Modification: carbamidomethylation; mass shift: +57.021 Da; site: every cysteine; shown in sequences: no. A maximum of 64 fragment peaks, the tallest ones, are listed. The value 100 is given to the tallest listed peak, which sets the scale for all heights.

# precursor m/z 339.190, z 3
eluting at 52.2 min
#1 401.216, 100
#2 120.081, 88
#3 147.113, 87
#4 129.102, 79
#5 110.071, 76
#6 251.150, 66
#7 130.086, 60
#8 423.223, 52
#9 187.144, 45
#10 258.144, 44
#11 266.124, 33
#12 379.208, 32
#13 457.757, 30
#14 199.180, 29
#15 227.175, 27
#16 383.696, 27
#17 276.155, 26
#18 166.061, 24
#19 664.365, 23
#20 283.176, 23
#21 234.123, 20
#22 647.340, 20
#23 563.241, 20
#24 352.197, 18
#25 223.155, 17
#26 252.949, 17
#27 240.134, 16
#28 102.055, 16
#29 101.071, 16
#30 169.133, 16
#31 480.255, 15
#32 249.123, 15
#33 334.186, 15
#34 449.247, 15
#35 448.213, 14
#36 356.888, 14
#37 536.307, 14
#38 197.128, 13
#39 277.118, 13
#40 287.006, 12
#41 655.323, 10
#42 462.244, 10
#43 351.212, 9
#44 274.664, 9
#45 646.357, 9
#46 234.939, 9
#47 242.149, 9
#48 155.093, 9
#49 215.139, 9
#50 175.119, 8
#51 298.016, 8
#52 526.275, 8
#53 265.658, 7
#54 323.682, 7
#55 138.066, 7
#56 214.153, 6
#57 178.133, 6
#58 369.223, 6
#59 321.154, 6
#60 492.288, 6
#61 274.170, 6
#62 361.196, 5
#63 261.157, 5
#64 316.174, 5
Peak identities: 101.071 -> Imm-Q, 102.055 -> Imm-E, 110.071 -> Imm-H, 120.081 -> Imm-F, 129.102 -> y1-H2O, 130.086 -> y1-NH3, 147.113 -> y1, 187.144 -> a2, 197.128 -> b2-H2O, 214.153 -> internal-QI-CO, 215.139 -> b2, 223.155 -> internal-LH-CO, 242.149 -> internal-QI, 249.123 -> internal-FE-CO, 251.150 -> internal-LH, 258.144 -> y2-H2O, 261.157 -> internal-IF, 266.124 -> internal-HQ, 276.155 -> y2, 277.118 -> internal-FE, 323.682 -> y5-H2O++, 334.186 -> b3-H2O, 352.197 -> b3, 379.208 -> internal-LHQ, 401.216 -> y6++, 423.223 -> y3, 449.247 -> y7-NH3++, 457.757 -> y7++, 462.244 -> b4-H2O, 480.255 -> b4, 492.288 -> internal-LHQI, 526.275 -> internal-HQIF, 536.307 -> y4, 646.357 -> y5-H2O, 647.340 -> y5-NH3, 664.365 -> y5
Putative peptide: TLHQIFEK (firm)
PTMs: none | Theoretical neutral mass: 1014.5498 Da | Matched intensity: 75% | Bond coverage: 7 of 7 | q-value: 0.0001 | Species: Homo sapiens | Precursor neutral mass: 1014.548 Da | Residues whose order the peaks leave open: none

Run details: The sample is from Homo sapiens. Sample details: strain: HEK293T; material: cell lysate; extract: anti-FLAG immunoprecipitate, 3×FLAG peptide eluate; time: 48 h after transfection. Peptides were generated by digestion with trypsin. The mass spectrometer used was Q Exactive HF, with HCD as the fragmentation method.